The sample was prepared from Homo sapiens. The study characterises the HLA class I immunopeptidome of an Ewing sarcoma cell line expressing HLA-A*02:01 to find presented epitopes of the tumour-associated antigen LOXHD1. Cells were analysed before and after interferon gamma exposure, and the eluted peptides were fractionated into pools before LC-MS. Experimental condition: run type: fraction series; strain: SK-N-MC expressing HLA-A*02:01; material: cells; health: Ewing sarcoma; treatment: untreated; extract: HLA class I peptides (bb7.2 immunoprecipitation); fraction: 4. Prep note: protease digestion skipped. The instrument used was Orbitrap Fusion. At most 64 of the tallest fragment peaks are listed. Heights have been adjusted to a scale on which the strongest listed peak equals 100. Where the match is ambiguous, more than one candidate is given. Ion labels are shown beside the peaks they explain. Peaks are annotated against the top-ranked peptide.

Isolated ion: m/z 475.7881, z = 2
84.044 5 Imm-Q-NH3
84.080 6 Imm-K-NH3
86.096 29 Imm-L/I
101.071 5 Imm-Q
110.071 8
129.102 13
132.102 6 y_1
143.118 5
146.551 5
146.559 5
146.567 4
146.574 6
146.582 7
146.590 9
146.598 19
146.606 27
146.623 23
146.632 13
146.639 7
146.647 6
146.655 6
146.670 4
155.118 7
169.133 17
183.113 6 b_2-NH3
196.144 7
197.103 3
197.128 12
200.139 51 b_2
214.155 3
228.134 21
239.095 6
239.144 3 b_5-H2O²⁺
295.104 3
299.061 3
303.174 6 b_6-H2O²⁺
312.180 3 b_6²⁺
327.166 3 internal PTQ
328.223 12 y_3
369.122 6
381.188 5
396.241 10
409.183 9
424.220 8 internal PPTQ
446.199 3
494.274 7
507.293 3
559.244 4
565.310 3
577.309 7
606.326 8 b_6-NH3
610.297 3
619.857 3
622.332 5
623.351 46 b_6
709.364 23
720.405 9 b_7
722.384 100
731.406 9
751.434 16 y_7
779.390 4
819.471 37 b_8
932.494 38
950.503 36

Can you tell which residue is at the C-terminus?
Leucine or isoleucine, written L/I.

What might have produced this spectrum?
KAPPTQPVL (confidence 90%)

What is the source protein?
YTH domain-containing family protein 3 (YTHDF3, Q7Z739), residues 287 to 295.

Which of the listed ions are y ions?
y1, y3 and y7.

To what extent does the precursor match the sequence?
A theoretical m/z of 475.7871 puts the error at +2.1 ppm.